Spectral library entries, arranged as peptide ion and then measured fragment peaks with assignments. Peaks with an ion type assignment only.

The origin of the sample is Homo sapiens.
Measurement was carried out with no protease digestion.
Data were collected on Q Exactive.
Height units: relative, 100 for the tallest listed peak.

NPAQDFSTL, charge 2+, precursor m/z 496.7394
• 132.102(93) = y1
• 195.077(14) = b2-NH3
• 212.103(40) = b2
• 215.140(37) = y2-H2O
• 233.149(60) = y2
• 265.129(15) = b3-H2O
• 266.113(17) = b3-NH3
• 283.140(21) = b3
• 297.156(43) = internal-PAQ
• 315.130(19) = internal-AQD
• 391.160(23) = internal-QDF
• 394.173(16) = b4-NH3
• 411.199(22) = b4
• 412.181(62) = internal-PAQD
• 509.201(14) = b5-NH3
• 526.226(100) = b5
• 673.291(33) = b6
• 742.312(45) = b7-H2O
• 760.325(13) = b7
Reliability: 99%